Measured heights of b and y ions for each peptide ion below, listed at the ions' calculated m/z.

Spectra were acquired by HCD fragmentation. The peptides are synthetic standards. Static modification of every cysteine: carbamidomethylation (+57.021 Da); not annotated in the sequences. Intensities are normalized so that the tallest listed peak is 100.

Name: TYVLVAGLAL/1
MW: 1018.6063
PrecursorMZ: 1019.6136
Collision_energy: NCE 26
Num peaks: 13
203.1390 4 y2
265.1183 15 b2
364.1867 58 b3
373.2445 3 y4
444.2816 11 y5
477.2708 87 b4
543.3501 16 y6
576.3392 56 b5
647.3763 48 b6
656.4341 7 y7
704.3978 100 b7
817.4818 85 b8
888.5189 53 b9

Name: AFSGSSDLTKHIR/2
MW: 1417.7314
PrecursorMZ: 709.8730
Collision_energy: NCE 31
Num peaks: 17
175.1190 57 y1
219.1128 44 b2
288.2030 18 y2
306.1448 10 b3
425.2619 26 y3
553.3569 18 y4
557.3042 18 y10²⁺
600.8202 100 y11²⁺
654.4045 24 y5
674.3544 28 y12²⁺
767.4886 15 y6
882.5156 14 y7
969.5476 28 y8
1056.5796 17 y9
1113.6011 30 y10
1200.6332 63 y11
1244.6270 11 b12

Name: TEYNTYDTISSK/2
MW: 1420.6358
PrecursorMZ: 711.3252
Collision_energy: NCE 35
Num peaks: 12
147.1128 20 y1
231.0975 100 b2
234.1448 17 y2
321.1768 48 y3
394.1609 6 b3
434.2609 17 y4
535.3086 22 y5
650.3356 31 y6
813.3989 27 y7
914.4465 24 y8
1028.4895 23 y9
1191.5529 16 y10

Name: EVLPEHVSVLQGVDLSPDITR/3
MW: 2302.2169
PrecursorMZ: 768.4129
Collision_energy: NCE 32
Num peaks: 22
175.1190 19 y1
229.1183 47 b2
276.1666 8 y2
301.1689 12 y5²⁺
342.2024 7 b3
389.2507 26 y3
504.2776 11 y4
601.3304 83 y5
688.3624 88 y6
801.4465 49 y7
804.4250 13 b7
891.4570 18 b8
916.4734 100 y8
990.5255 24 b9
1015.5419 13 y9
1072.5634 57 y10
1103.6095 20 b10
1200.6219 9 y11
1231.6681 8 b11
1288.6896 7 b12
1313.7059 5 y12
1499.8064 6 y14

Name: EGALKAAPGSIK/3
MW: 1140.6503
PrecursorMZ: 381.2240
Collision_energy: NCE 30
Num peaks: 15
147.1128 28 y1
187.0713 4 b2
251.1552 73 y5²⁺
258.1085 3 b3
260.1969 13 y2
347.2289 12 y3
386.2398 16 y8²⁺
404.2504 52 y4
501.3031 100 y5
506.8111 2 y11²⁺
570.3246 1 b6
572.3402 8 y6
641.3617 1 b7
643.3774 14 y7
771.4723 4 y8